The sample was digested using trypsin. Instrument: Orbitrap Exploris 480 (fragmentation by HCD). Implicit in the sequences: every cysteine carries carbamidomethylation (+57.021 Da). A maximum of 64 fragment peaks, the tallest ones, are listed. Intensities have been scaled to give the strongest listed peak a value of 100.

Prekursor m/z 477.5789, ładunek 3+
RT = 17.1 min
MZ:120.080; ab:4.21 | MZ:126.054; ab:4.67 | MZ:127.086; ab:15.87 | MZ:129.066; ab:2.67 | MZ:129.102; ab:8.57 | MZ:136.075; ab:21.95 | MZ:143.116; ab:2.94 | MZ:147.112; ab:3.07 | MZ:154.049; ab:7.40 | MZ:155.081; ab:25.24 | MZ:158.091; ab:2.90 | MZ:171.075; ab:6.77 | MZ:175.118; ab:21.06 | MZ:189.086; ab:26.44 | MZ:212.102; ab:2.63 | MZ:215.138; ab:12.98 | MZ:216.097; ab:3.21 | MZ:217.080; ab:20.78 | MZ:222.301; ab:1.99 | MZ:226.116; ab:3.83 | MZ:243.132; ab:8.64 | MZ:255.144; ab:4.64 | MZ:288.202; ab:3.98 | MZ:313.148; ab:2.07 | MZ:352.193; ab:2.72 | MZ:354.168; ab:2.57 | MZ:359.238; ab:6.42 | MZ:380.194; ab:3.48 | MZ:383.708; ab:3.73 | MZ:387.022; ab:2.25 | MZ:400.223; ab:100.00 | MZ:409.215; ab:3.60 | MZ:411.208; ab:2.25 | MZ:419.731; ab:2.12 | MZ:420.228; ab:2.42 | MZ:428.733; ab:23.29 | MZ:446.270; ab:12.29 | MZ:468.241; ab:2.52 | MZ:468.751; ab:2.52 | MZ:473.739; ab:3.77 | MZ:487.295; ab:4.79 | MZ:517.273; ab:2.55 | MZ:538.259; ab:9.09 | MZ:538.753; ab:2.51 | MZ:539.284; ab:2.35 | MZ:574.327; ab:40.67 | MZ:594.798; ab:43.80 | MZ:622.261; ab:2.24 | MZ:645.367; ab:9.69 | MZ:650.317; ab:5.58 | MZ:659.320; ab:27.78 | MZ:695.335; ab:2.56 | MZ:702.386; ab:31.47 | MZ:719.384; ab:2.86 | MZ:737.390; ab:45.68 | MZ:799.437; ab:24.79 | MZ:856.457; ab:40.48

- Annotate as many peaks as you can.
  y1 (175.118) | y6²⁺ (352.193) | y7²⁺ (409.215) | y8²⁺ (473.739) | y9²⁺ (538.259) | y10²⁺ (594.798) | y11²⁺ (659.320) | b2 (243.132) | y1-NH3 (158.091) | y4-H2O (400.223) | y11-H2O²⁺ (650.317) | a2 (215.138)

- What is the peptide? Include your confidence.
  {"IELEENREATAR": 0.99}